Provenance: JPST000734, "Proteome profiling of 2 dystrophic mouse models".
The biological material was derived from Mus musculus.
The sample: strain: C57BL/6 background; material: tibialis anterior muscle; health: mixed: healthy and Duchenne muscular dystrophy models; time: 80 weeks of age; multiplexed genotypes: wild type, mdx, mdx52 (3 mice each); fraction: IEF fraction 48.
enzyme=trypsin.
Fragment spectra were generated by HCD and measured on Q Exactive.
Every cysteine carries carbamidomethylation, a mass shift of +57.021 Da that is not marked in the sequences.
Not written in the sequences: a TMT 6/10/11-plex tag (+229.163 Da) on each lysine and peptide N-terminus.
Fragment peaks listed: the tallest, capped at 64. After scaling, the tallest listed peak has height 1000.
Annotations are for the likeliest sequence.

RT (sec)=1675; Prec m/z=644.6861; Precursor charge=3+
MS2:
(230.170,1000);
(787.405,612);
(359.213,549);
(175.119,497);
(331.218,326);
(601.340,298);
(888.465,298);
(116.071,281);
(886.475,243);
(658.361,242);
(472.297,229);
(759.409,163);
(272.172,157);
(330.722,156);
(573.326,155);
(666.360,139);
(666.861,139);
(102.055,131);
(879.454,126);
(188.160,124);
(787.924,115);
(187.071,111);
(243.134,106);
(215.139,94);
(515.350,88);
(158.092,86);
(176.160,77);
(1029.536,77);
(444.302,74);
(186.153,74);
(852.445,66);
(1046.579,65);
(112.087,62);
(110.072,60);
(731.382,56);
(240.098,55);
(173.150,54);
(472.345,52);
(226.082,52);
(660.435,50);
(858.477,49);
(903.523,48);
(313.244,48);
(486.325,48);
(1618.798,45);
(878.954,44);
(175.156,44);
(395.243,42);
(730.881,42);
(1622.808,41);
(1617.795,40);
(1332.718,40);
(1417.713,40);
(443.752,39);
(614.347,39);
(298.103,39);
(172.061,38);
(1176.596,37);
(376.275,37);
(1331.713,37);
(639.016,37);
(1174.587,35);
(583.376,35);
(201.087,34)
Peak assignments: 102.055 = imm(E); 112.087 = imm(R-NH3); 158.092 = y1-NH3; 175.119 = y1; 187.071 = internal-EG; 215.139 = internal-LE-CO; 230.170 = tag ion; 243.134 = internal-LE; 330.722 = y3²⁺; 331.218 = a1; 359.213 = b1; 395.243 = y4²⁺; 443.752 = y5-NH3²⁺; 444.302 = a2; 472.297 = b2; 486.325 = internal-QK; 515.350 = y2-NH3; 573.326 = y7²⁺; 601.340 = b3; 639.016 = prec-NH3³⁺; 658.361 = b4; 660.435 = y3; 666.360 = y9²⁺; 666.861 = y9²⁺ 13C; 730.881 = y10²⁺; 731.382 = y10²⁺ 13C; 759.409 = a5; 787.405 = b5; 858.477 = a6; 886.475 = b6; 903.523 = y5; 1029.536 = b7; 1046.579 = y6; 1331.713 = y9; 1332.718 = y9 13C
Possible peptides:
  ELEGEVE(me)NEQKR | 90%
Chemical formula: C76[13C]8H140N20[15N]2O29 | Monoisotopic mass: 1931.0366 Da | Mass error: -0.0 ppm | Precursor neutral mass: 1931.036 Da